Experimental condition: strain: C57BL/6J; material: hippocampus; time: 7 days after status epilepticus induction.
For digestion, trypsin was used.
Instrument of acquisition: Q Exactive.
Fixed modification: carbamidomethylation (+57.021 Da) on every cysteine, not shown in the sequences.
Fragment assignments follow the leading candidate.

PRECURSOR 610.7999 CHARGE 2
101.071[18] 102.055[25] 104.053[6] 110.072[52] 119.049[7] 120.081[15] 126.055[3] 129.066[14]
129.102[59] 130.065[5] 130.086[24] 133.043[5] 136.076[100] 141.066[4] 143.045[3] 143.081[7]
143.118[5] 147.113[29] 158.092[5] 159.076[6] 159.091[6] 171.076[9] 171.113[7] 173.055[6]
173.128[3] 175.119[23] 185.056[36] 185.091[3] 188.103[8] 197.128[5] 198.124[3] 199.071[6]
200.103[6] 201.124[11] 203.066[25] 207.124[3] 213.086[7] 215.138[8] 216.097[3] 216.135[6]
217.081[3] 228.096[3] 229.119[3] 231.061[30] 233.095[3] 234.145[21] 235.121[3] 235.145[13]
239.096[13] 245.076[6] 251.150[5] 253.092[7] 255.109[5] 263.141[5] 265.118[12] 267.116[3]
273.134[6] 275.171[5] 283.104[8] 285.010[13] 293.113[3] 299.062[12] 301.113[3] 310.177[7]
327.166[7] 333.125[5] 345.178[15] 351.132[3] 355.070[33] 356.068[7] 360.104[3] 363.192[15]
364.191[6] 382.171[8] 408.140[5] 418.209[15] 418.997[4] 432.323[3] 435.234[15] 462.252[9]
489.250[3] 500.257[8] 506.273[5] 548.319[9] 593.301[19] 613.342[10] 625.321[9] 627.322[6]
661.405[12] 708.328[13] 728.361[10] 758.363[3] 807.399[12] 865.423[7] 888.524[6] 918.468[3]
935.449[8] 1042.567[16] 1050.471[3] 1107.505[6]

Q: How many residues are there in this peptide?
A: The peptide has 12 residues.

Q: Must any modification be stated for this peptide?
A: No, there is none to report.

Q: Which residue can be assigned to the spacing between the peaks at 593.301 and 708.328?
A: The gap is 115.027, which matches aspartate (D), residue mass 115.027.

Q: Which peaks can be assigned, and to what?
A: 136.076 is immonium Y, 143.118 is a2, 158.092 is y1-NH3, 171.113 is b2, 175.119 is y1, 301.113 is internal-GDGA, 418.209 is y3-NH3, 435.234 is y3, 489.250 is y4-NH3, 506.273 is y4, 593.301 is y5, 708.328 is y6, 807.399 is y7, 935.449 is y9, 1050.471 is y10, 1107.505 is y11

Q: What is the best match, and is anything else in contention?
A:
  LGDGAVDSAPYR [99%]

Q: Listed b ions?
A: b2.

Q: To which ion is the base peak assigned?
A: The signal at m/z 136.076 is annotated immonium Y: the immonium ion of tyrosine.